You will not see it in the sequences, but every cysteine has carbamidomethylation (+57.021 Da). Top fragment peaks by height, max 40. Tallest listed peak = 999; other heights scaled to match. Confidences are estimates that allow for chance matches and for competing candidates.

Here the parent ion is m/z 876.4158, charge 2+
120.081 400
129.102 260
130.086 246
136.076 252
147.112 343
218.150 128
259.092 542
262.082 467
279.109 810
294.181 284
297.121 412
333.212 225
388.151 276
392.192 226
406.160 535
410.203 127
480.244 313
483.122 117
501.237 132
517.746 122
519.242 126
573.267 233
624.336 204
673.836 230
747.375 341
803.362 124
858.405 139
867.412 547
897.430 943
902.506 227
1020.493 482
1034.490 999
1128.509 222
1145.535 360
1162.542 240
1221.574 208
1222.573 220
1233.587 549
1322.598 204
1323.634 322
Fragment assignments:
| m/z | ion |
|---|---|
| 1034.490 | y9 |
| 897.430 | y8 |
| 1233.587 | y11 |
| 867.412 | parent-H2O^2+ |
| 259.092 | b2 |
| 406.160 | b3 |
| 120.081 | imm. F |
| 1145.535 | y10-NH3 |
| 147.112 | y1 |
| 747.375 | y13^2+ |
| 388.151 | b3-H2O |
| 129.102 | y1-H2O |
| 136.076 | imm. Y |
| 130.086 | y1-NH3 |
| 1162.542 | y10 |
| 573.267 | y10-NH3^2+ |
| 673.836 | y12^2+ |
| 333.212 | y3 |
| 1128.509 | b10 |
| 624.336 | y5 |
| 501.237 | b4-H2O |
| 519.242 | b4 |
| 803.362 | b14^2+ |
| 517.746 | y9^2+ |
Top candidate: EEFLAQHGSEYQSVK
Estimated probability: 99%
Elemental formula: C77H114N20O27 | Precursor mass error: +0.5 ppm | Cleavages seen: 9 of 14 | From protein: Procollagen-lysine,2-oxoglutarate 5-dioxygenase 1 (PLOD1, Q02809) | Residues: 334-348 | Protein's organism: Homo sapiens | Residues the ladder does not order: G8-E10, Y11-Q12, S13-V14

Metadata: Species sampled: Homo sapiens. Fragmented by HCD.